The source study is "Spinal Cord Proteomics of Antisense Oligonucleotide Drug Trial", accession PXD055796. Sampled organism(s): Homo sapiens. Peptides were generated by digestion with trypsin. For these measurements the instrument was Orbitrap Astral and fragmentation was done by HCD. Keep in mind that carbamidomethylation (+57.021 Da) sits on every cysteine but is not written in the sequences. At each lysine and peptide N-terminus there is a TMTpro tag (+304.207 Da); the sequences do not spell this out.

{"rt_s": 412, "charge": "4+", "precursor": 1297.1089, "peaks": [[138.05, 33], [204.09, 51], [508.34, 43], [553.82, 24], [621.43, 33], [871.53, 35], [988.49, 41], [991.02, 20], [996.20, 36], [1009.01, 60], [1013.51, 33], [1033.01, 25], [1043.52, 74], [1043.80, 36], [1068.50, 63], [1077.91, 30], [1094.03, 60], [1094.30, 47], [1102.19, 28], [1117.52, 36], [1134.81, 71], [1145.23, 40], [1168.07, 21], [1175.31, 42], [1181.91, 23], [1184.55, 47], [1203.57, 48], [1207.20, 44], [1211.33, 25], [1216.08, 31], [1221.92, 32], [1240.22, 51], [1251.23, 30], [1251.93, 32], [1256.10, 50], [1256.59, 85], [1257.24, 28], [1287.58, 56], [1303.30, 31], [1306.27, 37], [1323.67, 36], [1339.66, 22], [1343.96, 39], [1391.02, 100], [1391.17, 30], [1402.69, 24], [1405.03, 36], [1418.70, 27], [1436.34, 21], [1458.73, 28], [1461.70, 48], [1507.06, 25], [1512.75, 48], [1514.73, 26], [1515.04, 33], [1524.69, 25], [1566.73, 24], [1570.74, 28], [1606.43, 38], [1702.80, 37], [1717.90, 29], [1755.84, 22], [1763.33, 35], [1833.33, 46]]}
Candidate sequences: unknown